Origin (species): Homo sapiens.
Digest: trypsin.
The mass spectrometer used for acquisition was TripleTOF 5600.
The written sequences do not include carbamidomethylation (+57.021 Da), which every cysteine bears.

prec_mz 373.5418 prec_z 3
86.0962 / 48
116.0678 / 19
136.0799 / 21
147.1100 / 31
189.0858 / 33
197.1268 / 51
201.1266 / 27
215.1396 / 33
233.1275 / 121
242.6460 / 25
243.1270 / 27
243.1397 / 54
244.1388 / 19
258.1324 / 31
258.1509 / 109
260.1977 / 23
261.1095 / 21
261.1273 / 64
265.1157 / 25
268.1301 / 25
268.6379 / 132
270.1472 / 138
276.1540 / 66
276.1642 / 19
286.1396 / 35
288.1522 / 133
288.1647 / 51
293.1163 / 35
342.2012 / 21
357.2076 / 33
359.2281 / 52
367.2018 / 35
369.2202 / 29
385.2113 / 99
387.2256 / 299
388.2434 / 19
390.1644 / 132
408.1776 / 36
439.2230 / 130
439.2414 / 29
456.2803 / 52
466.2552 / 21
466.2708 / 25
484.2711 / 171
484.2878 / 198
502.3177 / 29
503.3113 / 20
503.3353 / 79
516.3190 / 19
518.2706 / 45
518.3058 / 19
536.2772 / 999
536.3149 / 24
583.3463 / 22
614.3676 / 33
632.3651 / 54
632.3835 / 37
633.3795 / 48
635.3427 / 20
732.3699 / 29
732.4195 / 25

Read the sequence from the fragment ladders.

Charge 3+ and m/z 373.5418 put the neutral mass of the precursor at 1117.604 Da.

Starting from water plus a proton (19.018), the y series reads from the C-terminus:
y1 147.1100: +128.0922 = K
y2 276.1540: +129.0440 = E
y3 439.2230: +163.0690 = Y
y4 536.2772: +97.0542 = P
y5 635.3427: +99.0655 = V
From the last y ion to the intact peptide (MH+): 483.27 = an unresolved gap

The b series is read from the N-terminus and starts from a proton (1.007):
b2 189.0858: +188.0785 = a mass that would fit G + M, or S + T
b3 288.1522: +99.0664 = V
b4 387.2256: +99.0734 = V
b5 484.2711: +97.0455 = P
b6 583.3463: +99.0752 = V

Partial sequence: [188.0785]VVPVPYEK.

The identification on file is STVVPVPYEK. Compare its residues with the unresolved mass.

ST accounts for the 188.0785 gap (calc. 188.080).
Total: 1117.602 Da calculated, 1117.604 Da from the precursor.

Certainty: confident, 99%
Identified fragments: 147.11 [y1] | 189.09 [b2] | 197.13 [int(VP)] | 268.64 [y4 2+] | 270.15 [b3-H2O] | 276.15 [y2] | 288.15 [b3] | 359.23 [a4] | 369.22 [b4-H2O] | 387.23 [b4] | 390.16 [int(PYE)] | 439.22 [y3] | 456.28 [a5] | 466.27 [b5-H2O] | 484.27 [b5] | 518.27 [y4-H2O] | 536.28 [y4] | 583.35 [b6] | 635.34 [y5]